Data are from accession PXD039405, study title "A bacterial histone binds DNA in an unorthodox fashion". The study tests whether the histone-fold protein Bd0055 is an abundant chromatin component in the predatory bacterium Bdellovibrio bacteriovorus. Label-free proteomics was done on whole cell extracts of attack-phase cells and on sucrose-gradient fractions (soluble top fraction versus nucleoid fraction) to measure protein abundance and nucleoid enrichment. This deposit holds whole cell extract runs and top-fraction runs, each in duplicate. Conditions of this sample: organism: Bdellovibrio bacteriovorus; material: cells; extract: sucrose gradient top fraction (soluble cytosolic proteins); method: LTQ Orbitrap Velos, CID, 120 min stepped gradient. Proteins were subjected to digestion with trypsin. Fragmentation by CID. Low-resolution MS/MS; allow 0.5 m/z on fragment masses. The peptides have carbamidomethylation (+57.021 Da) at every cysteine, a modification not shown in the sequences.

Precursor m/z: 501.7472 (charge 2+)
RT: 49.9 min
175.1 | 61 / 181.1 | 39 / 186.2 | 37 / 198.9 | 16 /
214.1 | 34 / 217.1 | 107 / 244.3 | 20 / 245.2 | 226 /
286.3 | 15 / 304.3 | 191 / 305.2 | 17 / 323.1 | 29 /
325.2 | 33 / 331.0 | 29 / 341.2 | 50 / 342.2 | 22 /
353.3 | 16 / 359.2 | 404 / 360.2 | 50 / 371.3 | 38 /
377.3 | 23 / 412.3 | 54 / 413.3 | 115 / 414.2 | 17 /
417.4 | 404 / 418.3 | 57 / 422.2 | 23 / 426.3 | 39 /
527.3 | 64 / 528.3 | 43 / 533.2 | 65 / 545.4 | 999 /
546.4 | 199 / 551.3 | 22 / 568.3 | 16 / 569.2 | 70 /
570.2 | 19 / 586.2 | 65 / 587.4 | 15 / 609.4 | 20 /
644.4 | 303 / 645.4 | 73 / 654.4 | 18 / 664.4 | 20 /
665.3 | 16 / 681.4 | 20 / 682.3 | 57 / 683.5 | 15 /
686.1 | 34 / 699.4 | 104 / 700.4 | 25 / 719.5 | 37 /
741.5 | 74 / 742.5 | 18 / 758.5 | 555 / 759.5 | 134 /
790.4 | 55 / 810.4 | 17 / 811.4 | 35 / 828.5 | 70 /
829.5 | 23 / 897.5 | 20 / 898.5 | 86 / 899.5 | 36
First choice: DENVQLER, very strong
Mods: none; Formula: C40H67N13O17; Calculated monoisotopic mass: 1001.4778 Da; Intensity explained: 81%; Bond coverage: 6 of 7; Measured neutral mass: 1001.480 Da; Order taken from the database: D1-E2
Labelled peaks:
175.1 | 61 [y1] / 181.1 | 39 [?] / 186.2 | 37 [?] / 198.9 | 16 [?] /
214.1 | 34 [?] / 217.1 | 107 [a2] / 244.3 | 20 [?] / 245.2 | 226 [b2] /
286.3 | 15 [?] / 304.3 | 191 [y2] / 305.2 | 17 [?] / 323.1 | 29 [?] /
325.2 | 33 [?] / 331.0 | 29 [?] / 341.2 | 50 [b3-H2O] / 342.2 | 22 [?] /
353.3 | 16 [?] / 359.2 | 404 [b3] / 360.2 | 50 [b3 iso1] / 371.3 | 38 [?] /
377.3 | 23 [?] / 412.3 | 54 [?] / 413.3 | 115 [?] / 414.2 | 17 [?] /
417.4 | 404 [y3] / 418.3 | 57 [y3 iso1] / 422.2 | 23 [?] / 426.3 | 39 [?] /
527.3 | 64 [y4-H2O] / 528.3 | 43 [?] / 533.2 | 65 [?] / 545.4 | 999 [y4] /
546.4 | 199 [y4 iso1] / 551.3 | 22 [?] / 568.3 | 16 [b5-H2O] / 569.2 | 70 [b5-NH3] /
570.2 | 19 [b5-NH3 iso1] / 586.2 | 65 [b5] / 587.4 | 15 [b5 iso1] / 609.4 | 20 [?] /
644.4 | 303 [y5] / 645.4 | 73 [y5 iso1] / 654.4 | 18 [?] / 664.4 | 20 [?] /
665.3 | 16 [?] / 681.4 | 20 [b6-H2O] / 682.3 | 57 [b6-NH3] / 683.5 | 15 [b6-NH3 iso1] /
686.1 | 34 [?] / 699.4 | 104 [b6] / 700.4 | 25 [b6 iso1] / 719.5 | 37 [?] /
741.5 | 74 [y6-NH3] / 742.5 | 18 [y6-NH3 iso1] / 758.5 | 555 [y6] / 759.5 | 134 [y6 iso1] /
790.4 | 55 [?] / 810.4 | 17 [b7-H2O] / 811.4 | 35 [b7-NH3] / 828.5 | 70 [b7] /
829.5 | 23 [b7 iso1] / 897.5 | 20 [?] / 898.5 | 86 [?] / 899.5 | 36 [?]